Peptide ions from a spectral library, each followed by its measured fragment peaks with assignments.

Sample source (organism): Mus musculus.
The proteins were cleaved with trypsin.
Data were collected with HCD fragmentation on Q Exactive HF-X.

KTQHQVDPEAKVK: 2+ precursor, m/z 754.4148
110.072=12 <H immonium>
129.103=93 <y1-18>
147.113=18 <y1>
175.119=7
183.151=5
200.140=22 <AK internal>
212.141=7 <b2-18>
227.103=6 <PE internal>
246.181=33 <y2>
266.125=8 <QH internal>
298.142=14 <PEA internal>
300.292=6
314.183=6
322.189=5
353.060=4
358.210=7 <b3>
374.279=13 <y3>
409.223=11
413.172=5
426.237=22 <PEAK internal>
445.313=16 <y4>
480.220=7 <HQVD internal>
495.268=22 <b4>
507.294=8 <y9^2+>
522.310=8
525.307=15 <PEAKV internal>
532.268=6 <b9^2+>
567.784=12 <b10^2+>
575.821=8 <y10^2+>
631.826=22 <b11^2+>
671.409=100 <y6>
672.422=28
681.363=34 <b12^2+>
690.367=24 <y12^2+>
722.391=16 <b6>
745.404=28 <p-18^2+>
745.903=29 <p-17^2+>
819.415=5 <b7-18>
820.402=8 <b7-17>
822.086=4
837.422=92 <b7>
885.511=14 <y8>
915.471=5
996.540=5 <y9-17>
1008.454=4
1013.570=14 <y9>
1063.533=14 <b9>
1064.521=5
1134.554=26 <b10>
1150.628=19 <y10>
1262.656=8 <b11>
P(correct): 0.99

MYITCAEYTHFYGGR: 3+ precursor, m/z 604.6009
129.102=34
136.076=100 <Y immonium>
143.118=39
171.113=22
175.119=26 <y1>
222.095=20
249.160=44
267.116=77 <a2>
295.111=25 <b2>
300.140=3
304.097=3 <CAE internal>
304.162=4
334.176=17
368.679=7 <y6^2+>
405.143=5 <TCAE internal>
417.248=5
432.237=7
452.224=14 <y4>
477.241=6
485.285=4
516.315=10
535.793=5
551.311=6
579.305=14
599.289=21 <y5>
631.340=12
632.344=16
652.277=10 <y11^2+>
702.803=21 <y12^2+>
736.351=21 <y6>
760.383=37
761.386=55
837.398=21 <y7>
845.461=7
873.469=14
874.471=33
908.963=2
912.465=3
949.472=5
966.470=2
974.520=2
1000.462=15 <y8>
1036.530=9
1037.533=48
1112.494=2
1129.510=7 <y9>
1200.536=5 <y10>
1201.554=3
1303.554=6 <y11>
1404.596=5 <y12>
1406.631=2
P(correct): 0.99

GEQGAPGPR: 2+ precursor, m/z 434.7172
70.066=24 <P immonium>
72.082=9
84.045=14 <E-18 immonium>
84.081=88
86.097=33
98.984=7
102.056=26 <E immonium>
129.102=49
136.076=100
159.077=40 <a2>
175.119=27 <y1>
187.071=58 <b2>
252.165=17
258.108=10
258.144=15
265.117=19
277.657=32 <y6^2+>
306.166=9
329.192=23 <y3>
337.866=19
369.229=6
377.744=21
383.712=7
429.558=18
442.276=20
497.780=42
540.802=8
551.294=9
554.306=22 <y6>
562.302=38
586.816=14
610.339=6
611.328=28
655.349=4
682.362=34 <y7>
755.458=3
766.421=2
897.495=2
P(correct): 0.90

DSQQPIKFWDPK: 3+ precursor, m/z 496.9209
120.081=34 <F immonium>
129.102=50 <y1-18>
136.076=16
147.113=26 <y1>
175.071=23 <a2>
187.144=19
226.155=16 <y2-18>
227.031=16
233.165=18
244.166=100 <y2>
276.166=14
309.011=11
313.114=8 <b3-18>
317.687=9
378.025=7
379.030=7
381.032=45
434.286=12
453.053=34
471.329=26
520.322=4
525.074=7
549.278=20
570.399=4
577.274=10 <KFWD internal>
602.324=4
620.316=7
634.367=10
639.349=4
662.362=14
692.340=5 <y5>
716.406=8
733.387=15
780.439=9
787.413=16 <PIKFWD internal>
791.404=13
820.432=4 <y6>
867.569=8
897.461=5
898.451=5
904.494=1
944.483=1 <b8>
968.612=1
1004.565=2
1019.510=2
1025.527=1
1026.506=4
1030.566=4 <y8>
1130.562=1 <b9>
P(correct): 0.99

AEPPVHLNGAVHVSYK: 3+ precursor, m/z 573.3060
120.081=28
129.102=100 <y1-18>
136.076=28 <Y immonium>
155.081=13
173.092=42 <a2>
175.119=80
201.087=18 <b2>
214.800=8
214.825=8
239.150=7
240.135=7
299.181=14
303.178=4
303.214=12
310.176=6 <y2>
317.171=6 <y5^2+>
358.199=4
397.208=11 <y3>
416.308=17
418.256=6
431.239=6 <PPVH internal>
446.248=19
479.239=6 <y9-17^2+>
496.278=8 <y4>
569.892=36
570.091=42
630.395=14
633.335=12 <y5>
651.974=12
672.840=12
673.092=14
730.899=18
744.437=30
759.417=39 <y14^2+>
773.355=18
786.415=17
801.389=8
857.522=22
858.514=9
860.449=7
885.505=12
950.537=5
958.436=7
959.439=14
974.495=6 <y9>
1022.540=3
1030.481=9
1042.624=3
1087.599=3 <y10>
1121.625=5
1225.652=3
P(correct): 0.99